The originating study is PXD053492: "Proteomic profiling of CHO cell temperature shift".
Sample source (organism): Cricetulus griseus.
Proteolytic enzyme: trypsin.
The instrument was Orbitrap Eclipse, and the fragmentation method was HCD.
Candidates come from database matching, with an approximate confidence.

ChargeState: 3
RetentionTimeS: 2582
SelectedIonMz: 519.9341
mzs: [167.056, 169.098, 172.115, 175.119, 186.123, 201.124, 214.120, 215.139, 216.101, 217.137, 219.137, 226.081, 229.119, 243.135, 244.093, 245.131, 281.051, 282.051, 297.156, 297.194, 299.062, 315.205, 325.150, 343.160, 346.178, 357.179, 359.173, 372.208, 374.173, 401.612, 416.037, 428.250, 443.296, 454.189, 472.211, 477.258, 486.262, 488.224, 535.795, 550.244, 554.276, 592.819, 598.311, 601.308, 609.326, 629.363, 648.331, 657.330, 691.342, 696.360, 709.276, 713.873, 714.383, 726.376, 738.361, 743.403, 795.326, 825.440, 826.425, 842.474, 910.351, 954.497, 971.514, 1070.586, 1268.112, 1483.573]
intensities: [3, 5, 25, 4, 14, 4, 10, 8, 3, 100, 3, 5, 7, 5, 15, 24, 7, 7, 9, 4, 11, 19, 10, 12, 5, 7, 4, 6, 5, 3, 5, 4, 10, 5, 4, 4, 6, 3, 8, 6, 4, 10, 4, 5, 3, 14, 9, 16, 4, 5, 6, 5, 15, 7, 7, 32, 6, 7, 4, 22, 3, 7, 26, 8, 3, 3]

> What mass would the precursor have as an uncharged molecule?
1556.780 Da = 3 × (m/z − 1.00728).

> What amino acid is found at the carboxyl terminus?
Lysine, K.

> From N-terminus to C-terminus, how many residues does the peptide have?
Residue count: 14.

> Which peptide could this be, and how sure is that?
MLENVEVNGEKPAK, probability 99%

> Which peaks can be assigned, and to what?
169.098 internal PA; 186.123 internal NV-CO; 201.124 y2-NH3; 214.120 internal NV; 215.139 internal LE-CO; 217.137 a2; 226.081 internal EN-H2O; 229.119 internal VE; 243.135 internal LE; 244.093 internal EN; 245.131 b2; 297.194 y3-H2O; 315.205 y3; 325.150 internal ENV-H2O; 343.160 internal ENV; 346.178 a3; 357.179 internal LEN; 372.208 y7^2+; 374.173 b3; 443.296 y4; 477.258 y9-H2O^2+; 486.262 y9^2+; 488.224 b4; 535.795 y10^2+; 592.819 y11^2+; 629.363 y6; 648.331 y12-H2O^2+; 657.330 y12^2+; 713.873 y13^2+; 726.376 y7-NH3; 743.403 y7; 825.440 y8-NH3; 842.474 y8; 954.497 y9-NH3; 971.514 y9; 1070.586 y10

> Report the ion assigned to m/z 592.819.
The peak at m/z 592.819 belongs to y11^2+, i.e. the last 11 residues (NVEVNGEKPAK), charge 2+.